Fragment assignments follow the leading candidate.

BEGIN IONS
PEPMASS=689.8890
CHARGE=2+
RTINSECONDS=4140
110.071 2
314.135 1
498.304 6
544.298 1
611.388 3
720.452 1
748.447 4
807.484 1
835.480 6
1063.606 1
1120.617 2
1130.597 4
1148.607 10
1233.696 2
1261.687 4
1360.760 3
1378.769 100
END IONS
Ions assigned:
- 544.298: y5+
- 498.304: b4+
- 611.388: b5+ +L
- 748.447: b6+ +H
- 835.480: b7+ +S
- 1148.607: b10+ +PSE
- 1261.687: b11+ +I
- 1130.597: b10-H2O+
- 720.452: a6+
- 807.484: a7+
- 1120.617: a10+
- 1233.696: a11+
- 1378.769: parent+
- 314.135: internal PSE
- 110.071: H immonium
Putative IDs:
1) RLIDLHSPSEIV	confident, 99%
PTMs: none; Theoretical neutral mass: 1377.7616 Da; Protein: Small ribosomal subunit protein uS10 (RPS20, P60866); Residues: 87-98; Protein's organism: Homo sapiens

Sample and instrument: Sample origin: Homo sapiens. Sample details: run type: fraction series; strain: SK-N-MC expressing HLA-A*02:01; material: cells; health: Ewing sarcoma; treatment: untreated; extract: HLA class I peptides (bb7.2 immunoprecipitation); fraction: 3. No enzymatic digestion preceded the measurement of these peptides. The mass spectrometer used for acquisition was Orbitrap Fusion.